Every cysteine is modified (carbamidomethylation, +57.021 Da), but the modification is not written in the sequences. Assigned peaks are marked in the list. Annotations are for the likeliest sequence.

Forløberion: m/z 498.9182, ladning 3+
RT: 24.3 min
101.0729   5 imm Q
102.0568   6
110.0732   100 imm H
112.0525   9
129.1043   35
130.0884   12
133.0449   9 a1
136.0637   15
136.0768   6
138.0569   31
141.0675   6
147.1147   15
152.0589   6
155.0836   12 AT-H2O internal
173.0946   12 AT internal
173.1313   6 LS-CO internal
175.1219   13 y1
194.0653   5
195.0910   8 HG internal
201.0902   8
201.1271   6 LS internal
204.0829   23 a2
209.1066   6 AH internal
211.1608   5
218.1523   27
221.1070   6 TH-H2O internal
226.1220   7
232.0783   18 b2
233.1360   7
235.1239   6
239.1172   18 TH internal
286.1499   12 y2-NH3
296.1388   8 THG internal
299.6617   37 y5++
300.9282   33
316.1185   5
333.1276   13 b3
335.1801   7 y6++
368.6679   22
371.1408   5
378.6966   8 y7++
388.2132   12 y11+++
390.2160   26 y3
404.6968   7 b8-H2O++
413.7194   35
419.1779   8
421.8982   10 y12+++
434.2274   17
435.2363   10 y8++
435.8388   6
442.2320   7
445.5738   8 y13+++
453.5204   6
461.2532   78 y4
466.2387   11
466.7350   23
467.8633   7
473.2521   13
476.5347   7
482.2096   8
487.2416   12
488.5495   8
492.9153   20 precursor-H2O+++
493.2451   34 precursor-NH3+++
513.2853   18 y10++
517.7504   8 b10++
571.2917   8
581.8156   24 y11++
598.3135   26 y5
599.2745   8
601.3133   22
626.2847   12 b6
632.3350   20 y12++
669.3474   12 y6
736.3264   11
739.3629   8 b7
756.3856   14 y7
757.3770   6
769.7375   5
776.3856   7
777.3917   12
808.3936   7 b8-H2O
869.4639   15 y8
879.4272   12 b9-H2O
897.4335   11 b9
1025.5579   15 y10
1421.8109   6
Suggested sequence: CATHGVLSAHASQR
Est. probability: 0.99
Lower-ranked matches: none close
Chemical formula: C60H99N23O20S
Protein match: Putative ribose-phosphate pyrophosphokinase (prs, A0A2X0S8N4)
Protein's organism: Brochothrix thermosphacta
Precursor neutral mass: 1493.733 Da
Residues whose order the peaks leave open: G5-V6, S12-Q13

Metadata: Recorded for this sample: material: bacterial cells; medium: meat simulation medium; time: exponential growth phase. Enzymatic digestion was performed using trypsin. Data were collected with HCD fragmentation on Q Exactive HF-X.